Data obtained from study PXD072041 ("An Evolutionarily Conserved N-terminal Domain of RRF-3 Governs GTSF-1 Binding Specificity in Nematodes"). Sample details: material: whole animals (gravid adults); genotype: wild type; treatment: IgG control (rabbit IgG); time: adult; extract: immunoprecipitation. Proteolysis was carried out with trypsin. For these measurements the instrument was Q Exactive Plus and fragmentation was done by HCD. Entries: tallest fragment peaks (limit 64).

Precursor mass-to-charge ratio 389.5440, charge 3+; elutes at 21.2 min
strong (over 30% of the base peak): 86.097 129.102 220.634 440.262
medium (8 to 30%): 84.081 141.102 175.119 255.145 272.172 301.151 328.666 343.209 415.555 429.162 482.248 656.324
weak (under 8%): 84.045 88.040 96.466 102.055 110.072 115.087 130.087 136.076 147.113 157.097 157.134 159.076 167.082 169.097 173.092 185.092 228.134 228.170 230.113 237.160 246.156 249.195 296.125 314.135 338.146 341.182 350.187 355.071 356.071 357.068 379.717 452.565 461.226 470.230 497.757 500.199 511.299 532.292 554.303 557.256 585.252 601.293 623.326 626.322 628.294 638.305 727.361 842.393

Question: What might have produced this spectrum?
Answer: VKPSEDAPAPR, confident

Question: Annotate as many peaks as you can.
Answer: 440.262 [y4]; 220.634 [y4(2+)]; 429.162 [int. PSED]; 272.172 [y2]; 343.209 [y3]; 656.324 [b6]; 84.081 [K-NH3 immonium]; 255.145 [y2-NH3]; 328.666 [b6(2+)]; 141.102 [int. AP-CO]; 175.119 [y1]; 185.092 [int. PS]; 500.199 [int. PSEDA]; 470.230 [y9(2+)]; 169.097 [int. AP]; 102.055 [E immonium]; 511.299 [y5]; 228.170 [b2]; 314.135 [int. PSE]; 157.097 [int. PS-CO]; 727.361 [b7]; 842.393 [y8]; 626.322 [y6]; 88.040 [D immonium]; 296.125 [int. PSE-H2O]; 84.045 [E-H2O immonium]; 167.082 [int. PS-H2O]; 461.226 [y9-H2O(2+)]

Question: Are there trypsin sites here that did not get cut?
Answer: No missed cleavages.

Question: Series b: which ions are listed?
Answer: b2, b6 and b7.

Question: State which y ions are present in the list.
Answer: y1, y2, y3, y4, y5, y6, y8 and y9.